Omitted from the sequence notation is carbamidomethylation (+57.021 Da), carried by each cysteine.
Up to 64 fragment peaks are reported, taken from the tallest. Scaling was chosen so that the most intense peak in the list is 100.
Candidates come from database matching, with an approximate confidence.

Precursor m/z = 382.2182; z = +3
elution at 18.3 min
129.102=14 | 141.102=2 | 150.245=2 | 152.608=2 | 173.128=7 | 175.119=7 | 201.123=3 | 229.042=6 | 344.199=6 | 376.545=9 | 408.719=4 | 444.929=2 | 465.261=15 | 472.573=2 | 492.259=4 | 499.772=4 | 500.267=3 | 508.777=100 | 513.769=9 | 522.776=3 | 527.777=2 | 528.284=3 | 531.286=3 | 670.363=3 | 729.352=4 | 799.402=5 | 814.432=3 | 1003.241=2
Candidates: {"KSLENERIR": "55%", "KSLERENIR": "35%"}
Neutral mass: 1143.633 Da
Annotation under the best match:
internal SL-CO: 173.128
y1: 175.119
internal SL: 201.123
y5²⁺: 344.199
parent-NH3³⁺: 376.545
y6²⁺: 408.719
y7²⁺: 465.261
y8-H2O²⁺: 499.772
y8-NH3²⁺: 500.267
y8²⁺: 508.777
y5-NH3: 670.363
y6-NH3: 799.402

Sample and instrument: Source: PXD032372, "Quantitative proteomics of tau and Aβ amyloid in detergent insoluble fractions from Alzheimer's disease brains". The sample comes from Homo sapiens. Experimental condition: material: frontal cortex; clinical group: Alzheimer's disease. The enzyme used for digestion was Lys-N. Run on Orbitrap Eclipse, fragmented with HCD.